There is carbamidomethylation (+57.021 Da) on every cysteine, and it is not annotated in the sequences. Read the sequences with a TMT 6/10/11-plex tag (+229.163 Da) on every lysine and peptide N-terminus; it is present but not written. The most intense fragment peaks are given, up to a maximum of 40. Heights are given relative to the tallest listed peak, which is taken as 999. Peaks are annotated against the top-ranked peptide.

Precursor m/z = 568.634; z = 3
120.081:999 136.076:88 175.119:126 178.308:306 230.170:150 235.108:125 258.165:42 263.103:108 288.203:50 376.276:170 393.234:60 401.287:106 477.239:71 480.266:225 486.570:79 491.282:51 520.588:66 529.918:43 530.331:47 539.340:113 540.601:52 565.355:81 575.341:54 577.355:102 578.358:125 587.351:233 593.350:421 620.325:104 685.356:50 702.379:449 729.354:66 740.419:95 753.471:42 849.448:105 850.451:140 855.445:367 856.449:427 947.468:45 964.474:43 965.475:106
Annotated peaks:
m/z 175.119: y1
m/z 288.203: y2
m/z 401.287: y3
m/z 530.331: y4
m/z 587.351: y5
m/z 702.379: y6
m/z 849.448: y7
m/z 964.474: y8
m/z 393.234: b1
m/z 480.266: b2
m/z 593.350: b3
m/z 740.419: b4
m/z 855.445: b5
m/z 685.356: y6-NH3
m/z 575.341: b3-H2O
m/z 565.355: a3
m/z 235.108: int FD-CO
m/z 263.103: int FD
m/z 120.081: imm F
m/z 136.076: imm Y
m/z 230.170: intact tag
Leading candidate: YSLFDFN(deam)GEILR
Probability: 99%
Other contenders: none found
Formula: C77[13C]4H119N16[15N]O23
Calculated mass: 1702.8769 Da
Share of listed intensity explained: 65%
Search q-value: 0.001
Protein: GDSL esterase/lipase At3g14220 (At3g14220, Q9LJP2)
Protein's organism: Arabidopsis thaliana
Neutral mass: 1702.880 Da

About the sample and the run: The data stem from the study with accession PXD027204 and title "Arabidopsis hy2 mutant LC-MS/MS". Taxon: Arabidopsis thaliana. The study asks how the phytochromobilin synthase gene HY2 takes part in the salt stress response of Arabidopsis. Seedlings of wild type (Col-4) and the hy2 mutant were treated with 200 mM NaCl or water (mock) for 5 h. Proteins were compared by TMT6-labelled quantitative proteomics with peptide pre-fractionation. The sample: strain: Col-4; material: seedlings; genotype: wild type; medium: half-strength Murashige and Skoog, 1% sucrose, agar; fraction: 5. The sample was digested using trypsin. The instrument was Orbitrap Fusion Lumos, and the fragmentation method was HCD.